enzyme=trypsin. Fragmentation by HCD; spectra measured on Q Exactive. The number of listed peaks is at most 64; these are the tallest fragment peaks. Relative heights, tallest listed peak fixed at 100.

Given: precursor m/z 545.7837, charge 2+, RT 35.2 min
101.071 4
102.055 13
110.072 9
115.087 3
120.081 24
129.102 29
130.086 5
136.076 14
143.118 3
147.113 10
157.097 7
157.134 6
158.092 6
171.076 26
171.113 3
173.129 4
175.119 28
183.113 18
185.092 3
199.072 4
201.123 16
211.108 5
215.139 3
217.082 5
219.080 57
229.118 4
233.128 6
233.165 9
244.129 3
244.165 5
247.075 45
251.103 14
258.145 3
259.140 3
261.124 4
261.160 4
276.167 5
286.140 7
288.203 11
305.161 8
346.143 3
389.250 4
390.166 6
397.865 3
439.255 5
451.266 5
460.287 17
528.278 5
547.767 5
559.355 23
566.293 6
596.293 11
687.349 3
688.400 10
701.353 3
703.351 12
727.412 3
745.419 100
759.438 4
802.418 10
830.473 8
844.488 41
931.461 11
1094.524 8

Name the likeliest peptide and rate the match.
DMVGQ(+0.98)VAITR (99%)

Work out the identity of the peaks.
745.419 y7, 219.080 a2, 247.075 b2, 844.488 y8, 129.102 internal VG-CO, 175.119 y1, 559.355 y5, 460.287 y4, 201.123 internal Q(+0.98)V-CO, 688.400 y6, 286.140 internal VGQ(+0.98), 157.097 internal VG, 158.092 y1-NH3, 276.167 y2, 389.250 y3, 229.118 internal Q(+0.98)V, 346.143 b3, 171.113 internal VA, 143.118 internal VA-CO, 259.140 y2-NH3, 215.139 internal IT, 727.412 y7-H2O

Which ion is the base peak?
You are looking at y7 at m/z 745.419, which corresponds to the last 7 residues (GQVAITR), charge 1+.

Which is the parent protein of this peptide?
2-oxoglutarate dehydrogenase complex component E1 (OGDH, Q02218), residues 920 to 929.